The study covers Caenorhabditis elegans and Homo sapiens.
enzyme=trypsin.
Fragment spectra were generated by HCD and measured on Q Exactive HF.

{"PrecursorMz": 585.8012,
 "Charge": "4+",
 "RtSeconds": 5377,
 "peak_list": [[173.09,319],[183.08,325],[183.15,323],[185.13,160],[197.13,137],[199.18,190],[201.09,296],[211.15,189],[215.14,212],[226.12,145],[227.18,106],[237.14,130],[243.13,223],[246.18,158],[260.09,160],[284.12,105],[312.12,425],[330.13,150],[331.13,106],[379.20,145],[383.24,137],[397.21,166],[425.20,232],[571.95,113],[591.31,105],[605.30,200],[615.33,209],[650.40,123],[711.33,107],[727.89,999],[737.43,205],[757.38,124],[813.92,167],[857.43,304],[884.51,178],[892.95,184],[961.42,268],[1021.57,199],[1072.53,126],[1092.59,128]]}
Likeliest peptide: EAELLASGDPQHAHFSGPLHVK - 0.99
Mods: none
Monoisotopic mass: 2339.1658 Da
Precursor mass error: +4.2 ppm
Backbone bonds with an ion: 14 of 21
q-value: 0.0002
From protein: K Homology domain-containing protein (CELE_E02D9.1, Q8MXD9)
Organism: Caenorhabditis elegans
Neutral mass: 2339.176 Da
Identified fragments: y13^2+ (727.89); b3-H2O (312.12); b2-H2O (183.08); internal PL-CO (183.15); a2 (173.09); y16^2+ (857.43); b2 (201.09); b4-H2O (425.20); internal EL (243.13); internal EL-CO (215.14); y11^2+ (615.33); y7 (737.43); y9 (1021.57); internal LL-CO (199.18); internal PL (211.15); y17^2+ (892.95); y8 (884.51); y15^2+ (813.92); internal LA (185.13); internal SGD (260.09); y2 (246.18); b3 (330.13); internal PQ (226.12); y3 (383.24); internal HV (237.14); y10 (1092.59); y6 (650.40); y16^3+ (571.95); internal ASGD (331.13); internal LL (227.18)